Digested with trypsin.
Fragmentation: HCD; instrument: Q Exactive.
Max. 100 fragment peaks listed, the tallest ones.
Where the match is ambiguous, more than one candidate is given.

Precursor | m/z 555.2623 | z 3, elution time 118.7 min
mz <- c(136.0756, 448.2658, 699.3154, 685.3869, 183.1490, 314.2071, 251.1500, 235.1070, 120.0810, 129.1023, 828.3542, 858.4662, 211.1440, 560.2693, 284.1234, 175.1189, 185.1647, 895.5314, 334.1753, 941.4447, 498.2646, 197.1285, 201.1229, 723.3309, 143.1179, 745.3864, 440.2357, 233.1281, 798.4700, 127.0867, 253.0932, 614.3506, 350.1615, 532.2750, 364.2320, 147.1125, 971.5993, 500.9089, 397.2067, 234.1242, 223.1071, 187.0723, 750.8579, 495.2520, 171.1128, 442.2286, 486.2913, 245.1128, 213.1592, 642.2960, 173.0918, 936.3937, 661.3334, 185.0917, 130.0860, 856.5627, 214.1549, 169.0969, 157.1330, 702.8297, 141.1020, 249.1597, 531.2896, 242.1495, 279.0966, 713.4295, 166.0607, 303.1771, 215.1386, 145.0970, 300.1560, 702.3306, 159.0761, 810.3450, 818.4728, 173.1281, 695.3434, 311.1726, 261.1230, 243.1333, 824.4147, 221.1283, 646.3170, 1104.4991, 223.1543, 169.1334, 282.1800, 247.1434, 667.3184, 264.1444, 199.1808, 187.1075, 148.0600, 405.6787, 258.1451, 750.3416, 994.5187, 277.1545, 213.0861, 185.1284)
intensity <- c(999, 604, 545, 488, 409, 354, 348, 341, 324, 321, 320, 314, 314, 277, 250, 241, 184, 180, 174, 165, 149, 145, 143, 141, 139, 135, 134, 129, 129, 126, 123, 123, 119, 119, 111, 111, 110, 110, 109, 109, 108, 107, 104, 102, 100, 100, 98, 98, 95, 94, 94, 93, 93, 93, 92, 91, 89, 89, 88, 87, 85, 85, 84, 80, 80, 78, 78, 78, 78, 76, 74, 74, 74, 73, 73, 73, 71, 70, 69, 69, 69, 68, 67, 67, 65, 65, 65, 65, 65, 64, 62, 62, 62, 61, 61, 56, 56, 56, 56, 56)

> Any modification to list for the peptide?
None.

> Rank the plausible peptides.
YPADLYLEGSDQHR
Confidence in the match: confident
Other candidates: none in contention

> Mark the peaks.
| m/z | ion |
|---|---|
| 136.0756 | imm(Y) |
| 175.1189 | y(1) |
| 233.1281 | a(2) |
| 261.1230 | b(2) |
| 284.1234 | internal PAD |
| 300.1560 | internal ADL |
| 350.1615 | y(6)^2 |
| 397.2067 | internal PADL |
| 405.6787 | y(7)-H2O^2 |
| 440.2357 | y(3) |
| 500.9089 | y(13)^3 |
| 532.2750 | a(5) |
| 560.2693 | b(5) |
| 642.2960 | y(5) |
| 695.3434 | a(6) |
| 699.3154 | y(6) |
| 702.3306 | y(12)^2 |
| 702.8297 | y(12)^2 13C |
| 723.3309 | b(6) |
| 750.8579 | y(13)^2 |
| 810.3450 | y(7)-H2O |
| 828.3542 | y(7) |
| 941.4447 | y(8) |
| 1104.4991 | y(9) |